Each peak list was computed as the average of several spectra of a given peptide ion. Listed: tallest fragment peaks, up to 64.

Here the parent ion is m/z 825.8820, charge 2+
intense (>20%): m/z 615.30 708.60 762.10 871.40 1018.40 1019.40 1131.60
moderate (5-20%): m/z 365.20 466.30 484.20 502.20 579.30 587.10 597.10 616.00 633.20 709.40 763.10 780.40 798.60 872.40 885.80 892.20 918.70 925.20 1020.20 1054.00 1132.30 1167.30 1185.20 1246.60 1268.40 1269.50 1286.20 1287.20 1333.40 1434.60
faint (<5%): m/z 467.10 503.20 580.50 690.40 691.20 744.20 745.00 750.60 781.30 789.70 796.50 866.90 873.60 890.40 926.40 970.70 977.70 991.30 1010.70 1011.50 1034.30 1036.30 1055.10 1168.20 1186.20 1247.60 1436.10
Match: ESTSDIFYELTSMK - 0.99
Modifications: none | Molecular formula: C72H111N15O27S | Explained intensity: 59% | Cleavages seen: 8 of 13 | Organism: Schizosaccharomyces pombe | Order not fixed by the main ion series: E1-S2, T3-S4, Y8-E9, S12-K14
Fragment ions: [(365.20, "y3"), (466.30, "y4"), (467.10, "y4 isotope"), (502.20, "b5-H2O"), (579.30, "y5"), (615.30, "b6-H2O"), (633.20, "b6"), (690.40, "y6-H2O"), (708.60, "y6 or y12-H2O²⁺"), (780.40, "b7"), (871.40, "y7"), (872.40, "y7 isotope"), (1018.40, "y8"), (1019.40, "y8 isotope"), (1131.60, "y9"), (1246.60, "y10"), (1247.60, "y10 isotope"), (1434.60, "y12")]

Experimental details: Sample source (organism): Schizosaccharomyces pombe. The peptide ions were fragmented by CID. Fragment masses are of low resolution, good to about 0.5 m/z.